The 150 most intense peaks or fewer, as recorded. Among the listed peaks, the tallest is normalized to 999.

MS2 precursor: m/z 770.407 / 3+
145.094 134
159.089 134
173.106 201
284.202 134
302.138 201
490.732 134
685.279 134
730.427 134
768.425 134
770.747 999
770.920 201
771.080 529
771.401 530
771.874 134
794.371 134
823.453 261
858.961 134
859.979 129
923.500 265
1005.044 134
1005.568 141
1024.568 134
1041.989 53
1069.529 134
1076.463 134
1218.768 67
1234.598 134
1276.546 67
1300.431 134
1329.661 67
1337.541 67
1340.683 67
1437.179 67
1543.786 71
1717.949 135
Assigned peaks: {"794.37": "y6", "730.43": "y12(2+)", "823.45": "y13(2+) +W", "858.96": "y14(2+) +A", "302.14": "b3 +TAE", "1329.66": "y11-17", "145.09": "a2", "284.20": "LLG internal", "159.09": "immonium W"}
Proposed peptides: {"TAEYKAWLLGLLRQHGC[Carbamidomethyl]HR": "very likely, 90%"}
Chemical formula: C103H161N33O26S
Monoisotopic mass: 2308.2011 Da
Order not shown by the fragments: T1-E3, Y4-K5, L8-R13, Q14-R19

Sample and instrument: Digest: trypsin.